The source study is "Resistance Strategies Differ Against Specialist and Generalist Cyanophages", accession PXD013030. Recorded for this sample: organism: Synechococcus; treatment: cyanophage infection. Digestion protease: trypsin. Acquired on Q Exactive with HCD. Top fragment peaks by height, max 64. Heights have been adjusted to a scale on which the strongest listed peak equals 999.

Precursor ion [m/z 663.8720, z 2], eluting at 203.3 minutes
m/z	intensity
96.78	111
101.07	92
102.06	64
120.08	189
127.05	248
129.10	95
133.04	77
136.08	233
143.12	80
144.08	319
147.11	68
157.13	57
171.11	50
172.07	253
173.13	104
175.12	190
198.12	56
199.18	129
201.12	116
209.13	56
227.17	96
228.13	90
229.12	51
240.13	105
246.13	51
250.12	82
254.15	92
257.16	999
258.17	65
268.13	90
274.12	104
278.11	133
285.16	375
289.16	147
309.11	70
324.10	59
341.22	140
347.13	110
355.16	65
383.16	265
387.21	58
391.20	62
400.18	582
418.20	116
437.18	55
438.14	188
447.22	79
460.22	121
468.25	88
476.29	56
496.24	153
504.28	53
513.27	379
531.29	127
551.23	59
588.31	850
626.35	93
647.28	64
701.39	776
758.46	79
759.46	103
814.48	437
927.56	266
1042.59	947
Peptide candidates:
* [Carbamidomethyl]-NLDLLLGLENR: moderate, 75%
Labelled peaks:
* 175.12 = y1
* 289.16 = y2
* 418.20 = y3
* 531.29 = y4
* 588.31 = y5
* 701.39 = y6
* 814.48 = y7
* 927.56 = y8
* 1042.59 = y9
* 172.07 = b1
* 285.16 = b2
* 400.18 = b3
* 513.27 = b4
* 626.35 = b5
* 268.13 = b2-NH3
* 383.16 = b3-NH3
* 496.24 = b4-NH3
* 144.08 = a1
* 257.16 = a2
* 143.12 = internal LG-CO
* 171.11 = internal LG
* 199.18 = internal LL-CO
* 201.12 = internal LD-CO
* 227.17 = internal LL
* 229.12 = internal LD
* 102.06 = E immonium